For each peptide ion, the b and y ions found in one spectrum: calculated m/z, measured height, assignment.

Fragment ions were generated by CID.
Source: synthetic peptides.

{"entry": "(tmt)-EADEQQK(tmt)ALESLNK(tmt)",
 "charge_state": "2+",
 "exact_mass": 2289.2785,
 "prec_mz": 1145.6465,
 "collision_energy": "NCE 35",
 "data": [[359.213, 5, "b1"], [376.276, 9, "y1"], [430.250, 4, "b2"], [490.319, 14, "y2"], [545.277, 42, "b3"], [603.403, 8, "y3"], [644.351, 3, "b7^2+"], [674.319, 11, "b4"], [679.869, 4, "b8^2+"], [680.932, 5, "y8^2+"], [690.435, 36, "y4"], [736.411, 9, "b9^2+"], [744.961, 5, "y9^2+"], [800.933, 20, "b10^2+"], [802.378, 16, "b5"], [808.990, 15, "y10^2+"], [819.477, 21, "y5"], [844.449, 5, "b11^2+"], [873.512, 100, "y11^2+"], [900.991, 8, "b12^2+"], [930.437, 20, "b6"], [931.025, 11, "y12^2+"], [932.561, 20, "y6"], [958.012, 13, "b13^2+"], [966.544, 47, "y13^2+"], [1003.599, 31, "y7"], [1287.694, 26, "b7"], [1358.732, 21, "b8"], [1360.856, 15, "y8"], [1471.816, 26, "b9"], [1488.915, 7, "y9"], [1600.858, 41, "b10"], [1616.974, 8, "y10"], [1687.890, 6, "b11"], [1746.016, 23, "y11"], [1800.974, 8, "b12"], [1861.043, 3, "y12"], [1915.017, 12, "b13"], [1932.080, 5, "y13"]]}

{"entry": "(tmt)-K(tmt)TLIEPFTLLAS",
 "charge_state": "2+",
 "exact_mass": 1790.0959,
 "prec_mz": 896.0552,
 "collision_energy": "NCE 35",
 "data": [[570.873, 3, "b6^2+"], [587.428, 1, "b1"], [644.407, 7, "b7^2+"], [694.931, 36, "b8^2+"], [748.424, 3, "y7"], [751.473, 53, "b9^2+"], [801.560, 2, "b3"], [808.015, 100, "b10^2+"], [843.534, 69, "b11^2+"], [914.644, 7, "b4"], [1043.687, 18, "b5"], [1287.808, 2, "b7"], [1388.855, 1, "b8"]]}

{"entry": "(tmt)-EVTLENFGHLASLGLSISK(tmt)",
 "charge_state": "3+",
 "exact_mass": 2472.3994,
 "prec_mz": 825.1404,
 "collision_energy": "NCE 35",
 "data": [[359.213, 3, "b1"], [376.276, 22, "y1"], [458.281, 4, "b2"], [463.308, 56, "y2"], [473.810, 2, "y7^2+"], [559.329, 4, "b3"], [576.392, 34, "y3"], [609.387, 2, "y10^2+"], [628.827, 85, "b9^2+"], [663.424, 70, "y4"], [672.413, 7, "b4"], [677.916, 7, "y11^2+"], [685.369, 96, "b10^2+"], [706.427, 5, "y12^2+"], [720.888, 88, "b11^2+"], [764.404, 45, "b12^2+"], [776.508, 31, "y5"], [779.961, 5, "y13^2+"], [801.456, 13, "b5"], [833.529, 79, "y6"], [836.983, 2, "y14^2+"], [849.457, 100, "b14^2+"], [901.504, 2, "y15^2+"], [905.999, 83, "b15^2+"], [915.498, 13, "b6"], [946.613, 26, "y7"], [949.515, 41, "b16^2+"], [958.046, 3, "y16^2+"], [1006.057, 13, "b17^2+"], [1008.570, 2, "y17^2+"], [1033.646, 45, "y8"], [1049.573, 37, "b18^2+"], [1058.104, 3, "y18^2+"], [1062.567, 14, "b7"], [1104.683, 75, "y9"], [1119.588, 35, "b8"], [1217.767, 12, "y10"], [1256.647, 4, "b9"], [1369.731, 1, "b10"], [1440.768, 2, "b11"]]}